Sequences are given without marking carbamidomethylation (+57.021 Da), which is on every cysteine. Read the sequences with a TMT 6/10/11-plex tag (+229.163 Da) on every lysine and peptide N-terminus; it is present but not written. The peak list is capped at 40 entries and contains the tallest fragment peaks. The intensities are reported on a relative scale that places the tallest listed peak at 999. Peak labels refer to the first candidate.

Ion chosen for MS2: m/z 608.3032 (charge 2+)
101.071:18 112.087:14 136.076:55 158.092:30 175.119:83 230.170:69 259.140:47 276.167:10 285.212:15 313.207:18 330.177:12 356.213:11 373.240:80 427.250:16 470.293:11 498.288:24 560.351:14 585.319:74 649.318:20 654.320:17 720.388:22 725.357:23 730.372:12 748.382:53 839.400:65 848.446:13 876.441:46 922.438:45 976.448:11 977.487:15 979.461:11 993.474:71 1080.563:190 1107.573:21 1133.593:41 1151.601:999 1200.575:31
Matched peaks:
- 175.119: y1
- 276.167: y2
- 654.320: y5
- 725.357: y6
- 839.400: y7
- 649.318: b4
- 158.092: y1-NH3
- 259.140: y2-NH3
- 427.250: b2-CH4SO
- 498.288: b3-CH4SO
- 585.319: b4-CH4SO
- 748.382: b5-CH4SO
- 876.441: b6-CH4SO
- 922.438: b6-H2O
- 977.487: b7-CH4SO
- 101.071: imm. Q
- 112.087: imm. R-NH3
- 136.076: imm. Y
- 230.170: tag ion
Suggested sequence: M[+15.9949]NASYQTR (very strong)
Modifications: oxidation on M1
Calculated mass: 1214.5917 Da
Intensity explained: 31%
Backbone bonds with an ion: 6 of 7

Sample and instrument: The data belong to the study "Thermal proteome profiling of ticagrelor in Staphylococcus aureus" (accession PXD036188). The sample was taken from Staphylococcus aureus. Enzymatic digestion was performed using trypsin. Spectrometer: Q Exactive.